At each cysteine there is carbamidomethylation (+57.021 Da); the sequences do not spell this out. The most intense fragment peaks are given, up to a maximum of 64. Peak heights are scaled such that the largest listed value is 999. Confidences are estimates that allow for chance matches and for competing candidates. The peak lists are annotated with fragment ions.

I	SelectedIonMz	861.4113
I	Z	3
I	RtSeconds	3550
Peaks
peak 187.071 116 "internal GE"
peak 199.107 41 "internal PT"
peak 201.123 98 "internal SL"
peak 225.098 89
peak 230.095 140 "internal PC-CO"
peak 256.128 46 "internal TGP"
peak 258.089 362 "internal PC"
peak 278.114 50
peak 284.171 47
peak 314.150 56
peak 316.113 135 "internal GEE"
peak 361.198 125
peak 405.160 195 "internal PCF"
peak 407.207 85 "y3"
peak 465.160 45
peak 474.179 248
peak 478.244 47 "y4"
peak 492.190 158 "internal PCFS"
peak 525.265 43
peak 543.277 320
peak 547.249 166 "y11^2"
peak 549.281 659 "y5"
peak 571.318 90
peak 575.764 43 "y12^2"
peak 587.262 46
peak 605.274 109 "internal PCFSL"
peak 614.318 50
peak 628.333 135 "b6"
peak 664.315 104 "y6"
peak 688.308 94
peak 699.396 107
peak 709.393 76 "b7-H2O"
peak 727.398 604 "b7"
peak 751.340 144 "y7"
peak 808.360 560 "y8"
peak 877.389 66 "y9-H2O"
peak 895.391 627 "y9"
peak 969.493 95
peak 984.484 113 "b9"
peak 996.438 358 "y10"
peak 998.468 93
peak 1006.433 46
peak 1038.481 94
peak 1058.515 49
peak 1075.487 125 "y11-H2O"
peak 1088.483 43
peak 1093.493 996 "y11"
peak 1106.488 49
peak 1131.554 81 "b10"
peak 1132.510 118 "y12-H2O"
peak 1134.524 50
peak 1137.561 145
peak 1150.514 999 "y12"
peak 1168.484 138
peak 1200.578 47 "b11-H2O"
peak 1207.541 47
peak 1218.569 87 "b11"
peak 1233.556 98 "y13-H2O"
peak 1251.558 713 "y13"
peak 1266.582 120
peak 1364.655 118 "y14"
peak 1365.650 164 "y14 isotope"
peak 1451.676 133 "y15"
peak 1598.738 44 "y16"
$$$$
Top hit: LAKGEEVPCFSLTGPTSGSDAATMR, 0.99
Mods: only the fixed ones
Formula: C108H176N30O39S2
Calculated mass: 2581.2152 Da
Matched intensity: 79%
Cleavages seen: 16 of 24
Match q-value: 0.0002
Measured neutral mass: 2581.212 Da
Order not shown by the fragments: L1-E6, P8-C9, T23-R25

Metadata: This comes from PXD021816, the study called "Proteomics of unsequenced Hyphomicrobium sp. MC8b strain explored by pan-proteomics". The sample was sourced from Hyphomicrobium sp. MC8b. Sample conditions: strain: MC8b; material: cells; medium: mineral minimal medium; time: exponential phase; genome: PRJEB40967. Cleavage enzyme: trypsin. Instrument of acquisition: Q Exactive HF.